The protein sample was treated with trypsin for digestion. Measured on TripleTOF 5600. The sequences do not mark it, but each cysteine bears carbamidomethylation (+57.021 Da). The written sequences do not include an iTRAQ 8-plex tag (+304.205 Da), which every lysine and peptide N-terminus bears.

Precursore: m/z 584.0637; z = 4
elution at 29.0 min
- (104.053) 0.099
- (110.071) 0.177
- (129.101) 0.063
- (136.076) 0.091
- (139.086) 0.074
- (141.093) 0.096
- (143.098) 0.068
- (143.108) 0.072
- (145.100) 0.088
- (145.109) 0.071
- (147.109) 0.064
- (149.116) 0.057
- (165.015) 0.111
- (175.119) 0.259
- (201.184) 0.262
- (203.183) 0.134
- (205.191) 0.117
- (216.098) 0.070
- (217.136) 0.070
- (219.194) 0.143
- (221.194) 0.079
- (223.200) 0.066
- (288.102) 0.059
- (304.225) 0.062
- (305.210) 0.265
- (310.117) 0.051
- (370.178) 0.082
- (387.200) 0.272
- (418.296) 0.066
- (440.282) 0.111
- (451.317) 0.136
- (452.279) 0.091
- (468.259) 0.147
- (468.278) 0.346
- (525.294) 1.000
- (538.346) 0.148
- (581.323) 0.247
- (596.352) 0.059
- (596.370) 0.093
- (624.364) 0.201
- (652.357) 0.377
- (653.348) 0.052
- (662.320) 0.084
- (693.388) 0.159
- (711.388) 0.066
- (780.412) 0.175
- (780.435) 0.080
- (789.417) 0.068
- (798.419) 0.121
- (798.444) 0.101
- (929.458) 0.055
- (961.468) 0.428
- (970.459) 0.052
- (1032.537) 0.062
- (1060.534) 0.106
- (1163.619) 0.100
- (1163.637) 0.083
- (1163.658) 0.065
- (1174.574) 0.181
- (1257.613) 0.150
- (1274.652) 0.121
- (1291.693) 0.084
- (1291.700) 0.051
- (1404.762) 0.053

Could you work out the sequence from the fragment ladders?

Precursor m/z = 584.0637, charge = 4+, neutral mass = 2332.226 Da.

y series read C-terminus first; origin at water plus a proton (19.018):
y1 175.119: +156.101 = R
y3 387.200: +212.081 = possibly D + P
y? 1163.637: +776.437 = residues left unassigned
y? 1291.693: +128.056 = Q
y? 1404.762: +113.069 = L/I
How far from the last y ion to MH+? 928.47 = residues left unassigned

Start at 1.007 (a proton) and follow the b series from the N-terminus:
b1 468.278: +467.271 = Y with the terminal +304.21
b2 525.294: +57.016 = G
b3 624.364: +99.070 = V
b4 711.388: +87.024 = S
b5 798.419: +87.031 = S
b6 929.458: +131.039 = M

Result: YGVSSMLQ<gap 776.437><gap 212.081>R, incomplete where a mass is shown. Any L could be I.

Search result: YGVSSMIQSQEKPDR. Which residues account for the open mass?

776.437 Da is SQEK(itraq8), whose residues add up to 776.434.
212.081 Da is PD, whose residues add up to 212.080.
The peptide's calculated mass is 2332.231 Da.

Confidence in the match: firm, 99%
Matched peaks: Imm-M 104.053, Imm-Y 136.076, y(1) 175.119, int(QS) 216.098, cleaved tag 305.210, y(3)-NH3 370.178, y(3) 387.200, a(1) 440.282, b(1) 468.278, b(2) 525.294, a(3) 596.370, b(3) 624.364, b(4)-H2O 693.388, b(4) 711.388, b(5)-H2O 780.412, b(5) 798.419, b(6) 929.458, y(7) 1163.637, y(8)-NH3 1274.652, y(8) 1291.693, y(9) 1404.762